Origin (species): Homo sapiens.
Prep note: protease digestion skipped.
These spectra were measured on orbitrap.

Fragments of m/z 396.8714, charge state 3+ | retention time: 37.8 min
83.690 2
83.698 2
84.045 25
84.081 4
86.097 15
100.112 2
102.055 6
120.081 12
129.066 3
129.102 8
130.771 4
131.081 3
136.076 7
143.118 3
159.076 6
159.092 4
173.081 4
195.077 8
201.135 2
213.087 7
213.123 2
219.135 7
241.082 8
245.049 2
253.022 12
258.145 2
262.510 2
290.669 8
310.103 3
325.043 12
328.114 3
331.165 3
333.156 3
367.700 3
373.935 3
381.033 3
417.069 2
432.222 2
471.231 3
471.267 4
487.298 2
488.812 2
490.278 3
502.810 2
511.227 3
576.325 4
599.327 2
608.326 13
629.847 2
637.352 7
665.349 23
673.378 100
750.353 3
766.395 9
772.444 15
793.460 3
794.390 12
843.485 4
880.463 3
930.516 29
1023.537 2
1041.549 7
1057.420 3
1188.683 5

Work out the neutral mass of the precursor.
Mass (neutral) 1187.592 Da, computed as (m/z − 1.00728) × 3.

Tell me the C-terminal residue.
W (tryptophan).

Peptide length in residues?
10 residues long.

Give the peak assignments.
- 576.33: y4
- 673.38: y5 +P
- 772.44: y6 +V
- 843.49: y7 +A
- 930.52: y8 +S
- 1041.55: y9-H2O
- 241.08: b2-H2O
- 328.11: b3-H2O
- 102.06: a1
- 258.15: int(SAV)
- 84.05: immonium E-H2O
- 84.08: immonium K-NH3
- 159.09: immonium W

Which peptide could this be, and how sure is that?
EESAVPKRSW (99%)

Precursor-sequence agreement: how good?
The calculated m/z is 396.8718, so the error is -0.9 ppm.

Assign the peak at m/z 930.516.
At m/z 930.516 the ion is y8, which denotes the last 8 residues (SAVPKRSW), charge 1+.

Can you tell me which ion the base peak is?
The annotation at m/z 673.378 is y5, which stands for the last 5 residues (PKRSW), charge 1+.

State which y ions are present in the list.
y4, y5, y6, y7 and y8.